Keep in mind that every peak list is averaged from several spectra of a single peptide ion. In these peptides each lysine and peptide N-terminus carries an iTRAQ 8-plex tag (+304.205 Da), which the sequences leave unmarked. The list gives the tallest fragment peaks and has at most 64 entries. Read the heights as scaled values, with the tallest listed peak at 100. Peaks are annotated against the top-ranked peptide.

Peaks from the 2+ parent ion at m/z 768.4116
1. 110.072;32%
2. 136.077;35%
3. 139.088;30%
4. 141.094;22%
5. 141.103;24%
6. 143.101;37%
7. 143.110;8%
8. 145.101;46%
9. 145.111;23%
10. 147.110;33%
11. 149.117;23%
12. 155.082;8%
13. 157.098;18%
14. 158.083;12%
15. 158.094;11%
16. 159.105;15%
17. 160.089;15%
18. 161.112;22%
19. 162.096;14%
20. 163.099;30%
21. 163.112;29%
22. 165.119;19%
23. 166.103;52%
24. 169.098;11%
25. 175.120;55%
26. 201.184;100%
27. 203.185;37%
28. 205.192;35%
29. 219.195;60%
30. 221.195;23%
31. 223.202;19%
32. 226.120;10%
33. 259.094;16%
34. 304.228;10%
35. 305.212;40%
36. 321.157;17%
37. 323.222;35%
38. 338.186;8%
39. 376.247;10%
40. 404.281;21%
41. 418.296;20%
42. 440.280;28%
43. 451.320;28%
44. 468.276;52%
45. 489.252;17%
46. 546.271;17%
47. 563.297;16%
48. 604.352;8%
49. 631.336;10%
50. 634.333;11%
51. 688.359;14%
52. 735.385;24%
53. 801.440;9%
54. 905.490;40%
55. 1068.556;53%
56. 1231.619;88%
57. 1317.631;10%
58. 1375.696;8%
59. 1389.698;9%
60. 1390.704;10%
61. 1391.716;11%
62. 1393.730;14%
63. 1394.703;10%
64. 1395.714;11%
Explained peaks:
y1 +R	175.120
y2 +Y	338.186
y5 +GPA	563.297
y6 +A	634.333
y7 +T	735.385
y9 +GI	905.490
y10 +Y	1068.556
b1 +Y	468.276
b2 +Y	631.336
b3 +G	688.359
b4 +I	801.440
y1-NH3	158.094
y2-NH3	321.157
y4-NH3	489.252
y5-NH3	546.271
a1	440.280
int. AGP	226.120
Imm-Y	136.077
tag ion	305.212
Candidate: YYGITAGPAYR - firm
Mods: only the fixed ones
Monoisotopic mass: 1534.8087 Da
Explained intensity: 29%
Bonds covered: 8 of 10

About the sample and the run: The sample was prepared from Escherichia coli. For these spectra the fragmentation method was HCD.